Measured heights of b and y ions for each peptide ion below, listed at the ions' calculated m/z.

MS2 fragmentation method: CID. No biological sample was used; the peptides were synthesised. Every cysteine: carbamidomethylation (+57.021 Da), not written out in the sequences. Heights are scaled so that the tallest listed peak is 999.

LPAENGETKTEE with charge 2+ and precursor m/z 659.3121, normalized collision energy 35
211.144,20 [b2+];
282.181,30 [b3+];
378.151,70 [y3+];
411.224,50 [b4+];
470.740,30 [b9++];
506.246,30 [y4+];
518.725,80 [y9++];
521.264,50 [b10++];
525.267,60 [b5+];
582.288,30 [b6+];
585.786,509 [b11++];
602.770,999 [y11++];
607.293,250 [y5+];
711.331,110 [b7+];
736.336,80 [y6+];
793.357,90 [y7+];
812.378,70 [b8+];
907.400,140 [y8+];
940.473,360 [b9+];
1036.443,90 [y9+];
1041.521,40 [b10+];
1107.480,230 [y10+];
1170.564,100 [b11+];
1204.533,10 [y11+]

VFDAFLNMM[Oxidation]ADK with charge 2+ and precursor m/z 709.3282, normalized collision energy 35
247.144,108 [b2+];
262.140,54 [y2+];
333.177,135 [y3+];
362.171,243 [b3+];
363.151,54 [y6++];
433.208,243 [b4+];
480.212,243 [y4+];
493.228,54 [y8++];
528.746,81 [y9++];
580.277,378 [b5+];
586.260,81 [y10++];
611.253,243 [y5+];
659.794,243 [y11++];
693.361,567 [b6+];
725.296,918 [y6+];
807.404,108 [b7+];
838.380,999 [y7+];
938.444,135 [b8+];
985.448,729 [y8+];
1056.485,270 [y9+];
1085.479,135 [b9+];
1156.517,324 [b10+];
1171.512,621 [y10+];
1271.543,270 [b11+]

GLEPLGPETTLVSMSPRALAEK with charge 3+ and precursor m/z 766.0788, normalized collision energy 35
276.155,49 [y2+];
300.155,37 [b3+];
347.193,61 [y3+];
397.208,12 [b4+];
436.253,24 [y8++];
460.277,37 [y4+];
501.774,24 [y9++];
510.292,37 [b5+];
531.314,24 [y5+];
545.290,49 [y10++];
567.314,61 [b6+];
594.824,37 [y11++];
651.366,61 [y12++];
687.415,49 [y6+];
701.890,85 [y13++];
752.414,98 [y14++];
784.468,37 [y7+];
793.409,24 [b8+];
816.935,24 [y15++];
865.461,183 [y16++];
871.500,12 [y8+];
883.461,37 [b17++];
894.457,280 [b9+];
918.980,390 [b18++];
950.514,73 [y18++];
975.522,110 [b19++];
995.504,49 [b10+];
999.040,999 [y19++];
1002.540,49 [y9+];
1011.040,414 [b20++];
1063.562,98 [y20++];
1075.562,61 [b21++];
1120.104,12 [y21++]

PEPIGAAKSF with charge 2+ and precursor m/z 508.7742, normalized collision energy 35
166.086,30 [y1+];
227.103,380 [b2+];
253.118,60 [y2+];
324.155,20 [b3+];
381.213,30 [y3+];
382.719,10 [b8++];
395.727,599 [y8++];
426.235,40 [b9++];
437.239,60 [b4+];
452.250,90 [y4+];
460.248,20 [y9++];
494.261,30 [b5+];
523.287,20 [y5+];
565.298,60 [b6+];
580.309,210 [y6+];
636.335,50 [b7+];
693.393,30 [y7+];
764.430,70 [b8+];
790.446,999 [y8+];
851.462,20 [b9+];
919.488,10 [y9+]